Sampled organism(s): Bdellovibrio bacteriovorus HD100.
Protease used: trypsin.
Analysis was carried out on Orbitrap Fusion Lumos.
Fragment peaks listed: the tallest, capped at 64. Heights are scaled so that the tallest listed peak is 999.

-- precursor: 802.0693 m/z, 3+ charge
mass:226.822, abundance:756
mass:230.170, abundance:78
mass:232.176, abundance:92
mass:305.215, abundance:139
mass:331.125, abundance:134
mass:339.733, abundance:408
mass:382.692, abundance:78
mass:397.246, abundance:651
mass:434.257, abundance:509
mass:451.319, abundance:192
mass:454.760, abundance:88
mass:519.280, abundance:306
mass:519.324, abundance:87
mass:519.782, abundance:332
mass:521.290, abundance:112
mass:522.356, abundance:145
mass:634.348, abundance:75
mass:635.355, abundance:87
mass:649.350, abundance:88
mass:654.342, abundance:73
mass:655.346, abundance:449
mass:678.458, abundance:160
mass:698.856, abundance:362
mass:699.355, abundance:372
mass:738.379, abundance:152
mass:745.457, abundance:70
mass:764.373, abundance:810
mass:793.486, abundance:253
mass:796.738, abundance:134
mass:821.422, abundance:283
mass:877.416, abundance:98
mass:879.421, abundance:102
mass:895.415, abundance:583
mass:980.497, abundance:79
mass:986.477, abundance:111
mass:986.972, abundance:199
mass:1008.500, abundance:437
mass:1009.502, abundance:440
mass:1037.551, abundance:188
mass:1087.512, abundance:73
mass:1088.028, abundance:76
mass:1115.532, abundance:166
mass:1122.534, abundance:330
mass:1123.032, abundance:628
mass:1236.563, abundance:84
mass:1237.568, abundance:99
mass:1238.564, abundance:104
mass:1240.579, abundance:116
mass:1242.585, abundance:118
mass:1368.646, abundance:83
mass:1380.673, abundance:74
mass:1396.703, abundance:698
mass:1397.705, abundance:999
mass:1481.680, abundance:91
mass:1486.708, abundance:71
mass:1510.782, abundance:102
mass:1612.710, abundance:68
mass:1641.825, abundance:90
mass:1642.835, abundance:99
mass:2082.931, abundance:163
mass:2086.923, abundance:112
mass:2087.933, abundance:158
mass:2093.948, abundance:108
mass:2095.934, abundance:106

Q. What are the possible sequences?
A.
1. [+304.2071]-ESQDMIPFDEDDRAK[+304.2071] - very high, 99%

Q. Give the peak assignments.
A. 451.32 y1 +K[+304.2071]; 522.36 y2 +A; 678.46 y3 +R; 339.73 y3(2+); 793.49 y4 +D; 397.25 y4(2+); 454.76 y5(2+) +D; 1037.55 y6 +E; 519.28 y6(2+); 1396.70 y9 +PFD; 698.86 y9(2+); 434.26 b1 +[+304.2071]-E; 521.29 b2 +S; 649.35 b3 +Q; 764.37 b4 +D; 895.42 b5 +M; 1008.50 b6 +I; 331.13 int. SQD; 305.22 tag ion; 519.78 y6(2+) M+1; 699.36 y9(2+) M+1; 1009.50 b6 M+1; 1397.71 y9 M+1